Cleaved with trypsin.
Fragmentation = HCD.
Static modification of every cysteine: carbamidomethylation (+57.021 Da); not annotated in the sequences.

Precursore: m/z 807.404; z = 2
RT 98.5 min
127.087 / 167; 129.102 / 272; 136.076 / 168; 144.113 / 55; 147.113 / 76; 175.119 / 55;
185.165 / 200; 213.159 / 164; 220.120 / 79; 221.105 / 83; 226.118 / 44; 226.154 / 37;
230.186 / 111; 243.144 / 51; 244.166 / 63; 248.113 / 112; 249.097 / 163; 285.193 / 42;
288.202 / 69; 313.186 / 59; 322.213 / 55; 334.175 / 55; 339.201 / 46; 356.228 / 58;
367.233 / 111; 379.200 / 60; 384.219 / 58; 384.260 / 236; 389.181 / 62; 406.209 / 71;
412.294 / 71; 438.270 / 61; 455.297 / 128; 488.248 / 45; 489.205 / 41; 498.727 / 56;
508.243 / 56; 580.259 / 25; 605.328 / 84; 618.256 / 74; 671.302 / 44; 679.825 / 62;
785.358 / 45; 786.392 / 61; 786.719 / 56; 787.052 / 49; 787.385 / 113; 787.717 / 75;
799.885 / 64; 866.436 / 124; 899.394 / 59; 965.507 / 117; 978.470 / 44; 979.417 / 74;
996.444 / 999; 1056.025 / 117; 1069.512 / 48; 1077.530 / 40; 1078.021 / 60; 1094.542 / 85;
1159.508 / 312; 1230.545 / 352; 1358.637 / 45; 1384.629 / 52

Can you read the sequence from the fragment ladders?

Neutral precursor mass: 1612.793 Da, from m/z 807.404 at charge 2+.

For the y series, read from the C-terminus and start from water plus a proton (19.018):
y1 147.113: +128.095 = K
y3 379.200: +232.087 = a gap that could be M + T
y4 508.243: +129.043 = E
y5 671.302: +163.059 = Y
y7 899.394: +228.092 = a gap that could be D + L/I, or E + V, or M + P, or N + N
y8 996.444: +97.050 = P
y9 1159.508: +163.064 = Y
y10 1230.545: +71.037 = A
y11 1358.637: +128.092 = K
Going from the last y ion to the whole peptide (MH+): 255.16 = a gap that could be R + V

b ladder from the N-terminus, baseline proton = 1.007:
b 384.260: +383.253 = residues left unassigned
b 455.297: +71.037 = A

These steps get as far as [255.16 Da]KAYP[228.092 Da]YE[232.087 Da]K, leaving the gaps open.

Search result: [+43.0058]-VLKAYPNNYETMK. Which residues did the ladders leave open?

255.16 = [+43.0058]-VL (calculated 255.158)
228.092 = NN (calculated 228.086)
232.087 = TM (calculated 232.088)
The whole peptide comes to 1612.792 Da, against 1612.793 measured.

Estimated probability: 99%
Identified fragments: y1-H2O at 129.102, Imm-Y at 136.076, y1 at 147.113, b3-NH3 at 367.233, y3 at 379.200, b3 at 384.260, b4-NH3 at 438.270, b4 at 455.297, int YPNN at 489.205, y8^2+ at 498.727, y4 at 508.243, y9^2+ at 580.259, int PNNYE at 618.256, y5 at 671.302, y11^2+ at 679.825, y7 at 899.394, y8-NH3 at 979.417, y8 at 996.444, y9 at 1159.508, y10 at 1230.545, y11 at 1358.637